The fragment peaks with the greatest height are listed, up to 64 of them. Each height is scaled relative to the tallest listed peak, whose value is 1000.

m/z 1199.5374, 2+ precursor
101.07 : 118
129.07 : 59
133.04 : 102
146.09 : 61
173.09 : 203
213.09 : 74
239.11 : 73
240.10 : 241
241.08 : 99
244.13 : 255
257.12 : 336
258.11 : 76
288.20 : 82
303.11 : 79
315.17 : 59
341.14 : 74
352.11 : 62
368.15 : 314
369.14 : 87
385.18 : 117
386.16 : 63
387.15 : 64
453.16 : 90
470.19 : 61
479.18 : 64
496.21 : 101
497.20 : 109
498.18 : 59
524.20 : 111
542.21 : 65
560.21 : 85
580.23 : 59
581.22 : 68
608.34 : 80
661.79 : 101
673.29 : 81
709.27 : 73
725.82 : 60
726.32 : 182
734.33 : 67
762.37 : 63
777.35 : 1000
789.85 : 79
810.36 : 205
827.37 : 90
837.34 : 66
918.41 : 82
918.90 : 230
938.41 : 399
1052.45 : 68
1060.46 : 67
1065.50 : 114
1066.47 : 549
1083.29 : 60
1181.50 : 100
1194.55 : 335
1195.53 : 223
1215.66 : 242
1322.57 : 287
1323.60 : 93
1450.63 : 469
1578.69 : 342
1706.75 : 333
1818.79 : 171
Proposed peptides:
#1 AAC(cam)EQLHQQQQQQQEETAAAT [99%]
Mods: carbamidomethylation on C3 | Formula: C95H152N32O39S | Calculated mass: 2397.0615 Da | Error: -0.5 ppm | Explained intensity: 59% | From protein: Transcriptional activator protein Pur-alpha (PURA, Q00577) | Specificity: one end was not made by the enzyme
Fragment annotation:
101.07 : 118 [Imm-Q]
129.07 : 59 [?]
133.04 : 102 [Imm-C(cam)]
146.09 : 61 [?]
173.09 : 203 [y2-H2O+]
213.09 : 74 [?]
239.11 : 73 [?]
240.10 : 241 [int(EQ-H2O)]
241.08 : 99 [?]
244.13 : 255 [y3-H2O+]
257.12 : 336 [int(QQ)]
258.11 : 76 [int(EQ)]
288.20 : 82 [?]
303.11 : 79 [b3+]
315.17 : 59 [y4-H2O+]
341.14 : 74 [?]
352.11 : 62 [?]
368.15 : 314 [int(QQE-H2O)]
369.14 : 87 [int(QEE-H2O)]
385.18 : 117 [int(QQQ)]
386.16 : 63 [int(QQE)]
387.15 : 64 [int(QEE)]
453.16 : 90 [?]
470.19 : 61 [?]
479.18 : 64 [?]
496.21 : 101 [?]
497.20 : 109 [?]
498.18 : 59 [?]
524.20 : 111 [?]
542.21 : 65 [b5-H2O+]
560.21 : 85 [b5+]
580.23 : 59 [?]
581.22 : 68 [?]
608.34 : 80 [?]
661.79 : 101 [b11++]
673.29 : 81 [b6+]
709.27 : 73 [?]
725.82 : 60 [b12++]
726.32 : 182 [?]
734.33 : 67 [?]
762.37 : 63 [?]
777.35 : 1000 [?]
789.85 : 79 [b13++]
810.36 : 205 [b7+]
827.37 : 90 [?]
837.34 : 66 [?]
918.41 : 82 [b15++]
918.90 : 230 [?]
938.41 : 399 [b8+]
1052.45 : 68 [?]
1060.46 : 67 [b18-NH3++]
1065.50 : 114 [?]
1066.47 : 549 [b9+]
1083.29 : 60 [?]
1181.50 : 100 [?]
1194.55 : 335 [b10+]
1195.53 : 223 [?]
1215.66 : 242 [?]
1322.57 : 287 [b11+]
1323.60 : 93 [?]
1450.63 : 469 [b12+]
1578.69 : 342 [b13+]
1706.75 : 333 [b14+]
1818.79 : 171 [b15-NH3+]

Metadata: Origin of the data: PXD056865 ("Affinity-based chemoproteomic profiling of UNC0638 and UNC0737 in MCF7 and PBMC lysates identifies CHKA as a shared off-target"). This sample is of Homo sapiens origin. Recorded for this sample: strain: peripheral blood mononuclear cells; material: whole cell lysate; extract: affinity pull-down on immobilised UNC0965 (biotinylated UNC0638). The proteins underwent trypsin digestion. Instrument = Q Exactive. These are deconvoluted peaks, so an ion of higher charge, the precursor included, can appear at its 1+ m/z.